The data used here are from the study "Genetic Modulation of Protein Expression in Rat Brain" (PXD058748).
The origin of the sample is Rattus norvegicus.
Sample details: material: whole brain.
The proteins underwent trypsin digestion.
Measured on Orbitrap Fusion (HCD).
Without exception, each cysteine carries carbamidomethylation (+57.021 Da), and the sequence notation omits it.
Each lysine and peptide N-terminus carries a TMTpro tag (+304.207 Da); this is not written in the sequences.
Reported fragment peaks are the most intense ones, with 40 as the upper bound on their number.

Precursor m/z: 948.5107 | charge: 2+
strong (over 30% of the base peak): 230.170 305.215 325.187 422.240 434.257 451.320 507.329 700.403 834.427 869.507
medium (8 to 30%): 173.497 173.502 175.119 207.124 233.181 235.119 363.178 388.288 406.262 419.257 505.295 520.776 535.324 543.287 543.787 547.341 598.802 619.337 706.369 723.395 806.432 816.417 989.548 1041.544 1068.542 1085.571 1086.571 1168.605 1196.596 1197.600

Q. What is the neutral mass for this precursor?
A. Subtract 1.00728 from the m/z and multiply the result by 2: 1895.007 Da.

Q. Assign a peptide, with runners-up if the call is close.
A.
#1 ELTYTEAAFDK [fairly high, 95%]

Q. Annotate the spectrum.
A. tag ion 305.215 | a1 406.262 | b1 434.257 | y1 451.320 | b2 547.341 | b6 1041.544 | y7 1085.571 | y7 isotope 1086.571